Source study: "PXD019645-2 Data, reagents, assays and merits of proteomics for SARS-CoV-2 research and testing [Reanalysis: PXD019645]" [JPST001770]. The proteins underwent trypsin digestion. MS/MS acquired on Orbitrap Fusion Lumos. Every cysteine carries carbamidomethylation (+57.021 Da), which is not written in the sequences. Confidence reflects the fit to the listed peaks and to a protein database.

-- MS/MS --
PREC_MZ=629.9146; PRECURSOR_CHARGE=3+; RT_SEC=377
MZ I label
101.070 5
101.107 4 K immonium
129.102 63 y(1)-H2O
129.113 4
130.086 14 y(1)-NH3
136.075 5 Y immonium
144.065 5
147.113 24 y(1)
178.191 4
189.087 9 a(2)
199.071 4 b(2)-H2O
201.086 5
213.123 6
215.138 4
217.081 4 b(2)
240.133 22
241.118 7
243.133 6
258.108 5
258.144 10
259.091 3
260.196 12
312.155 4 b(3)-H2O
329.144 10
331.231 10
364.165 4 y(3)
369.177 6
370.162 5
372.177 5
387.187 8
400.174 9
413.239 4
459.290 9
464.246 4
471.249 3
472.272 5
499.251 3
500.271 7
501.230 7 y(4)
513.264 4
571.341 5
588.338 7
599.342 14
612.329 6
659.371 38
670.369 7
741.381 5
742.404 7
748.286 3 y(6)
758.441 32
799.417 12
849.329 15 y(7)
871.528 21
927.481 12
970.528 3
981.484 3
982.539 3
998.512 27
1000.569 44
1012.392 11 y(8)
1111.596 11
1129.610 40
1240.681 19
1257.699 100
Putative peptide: DTLEGDNMYTCSHCGK
Confidence: probable
Calculated monoisotopic mass: 1886.7233 Da
Precursor error: -0.7 ppm
Explained intensity: 22%
Backbone bonds with an ion: 7 of 15
Measured neutral mass: 1886.722 Da
Residues whose order the peaks leave open: D1-T2, L3-M8, C11-S12, C14-G15